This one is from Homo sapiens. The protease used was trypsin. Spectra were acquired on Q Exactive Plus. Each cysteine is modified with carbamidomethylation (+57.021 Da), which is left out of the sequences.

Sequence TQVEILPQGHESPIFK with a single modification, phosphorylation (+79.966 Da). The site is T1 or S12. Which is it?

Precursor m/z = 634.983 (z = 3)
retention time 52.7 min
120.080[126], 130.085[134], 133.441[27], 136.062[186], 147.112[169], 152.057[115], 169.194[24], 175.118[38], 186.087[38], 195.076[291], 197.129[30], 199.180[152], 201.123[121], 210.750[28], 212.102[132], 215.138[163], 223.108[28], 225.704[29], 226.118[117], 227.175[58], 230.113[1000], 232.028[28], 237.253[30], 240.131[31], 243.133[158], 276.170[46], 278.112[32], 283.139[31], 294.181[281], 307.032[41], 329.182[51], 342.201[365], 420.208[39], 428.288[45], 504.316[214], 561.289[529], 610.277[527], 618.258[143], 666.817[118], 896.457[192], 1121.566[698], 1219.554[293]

The peptide is TQVEILPQGHES[Phospho]PIFK; the site is S12. The observation of b2 at 230.113, y10^2+ at 610.277 and y10 at 1219.554 is consistent with S12 and inconsistent with T1.

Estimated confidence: 99%
Ion assignments:
imm(F): 120.080
y1-17: 130.085
y1: 147.112
internal QG: 186.087
internal IL-28: 199.180
b2-18: 212.102
internal EI-28: 215.138
internal PQ: 226.118
internal IL: 227.175
b2: 230.113
internal EI: 243.133
y2-18: 276.170
internal PQG: 283.139
y2: 294.181
b3: 329.182
internal VEI: 342.201
y4: 504.316
y10-98^2+: 561.289
y10^2+: 610.277
y11^2+: 666.817
y8-98: 896.457
y10-98: 1121.566
y10: 1219.554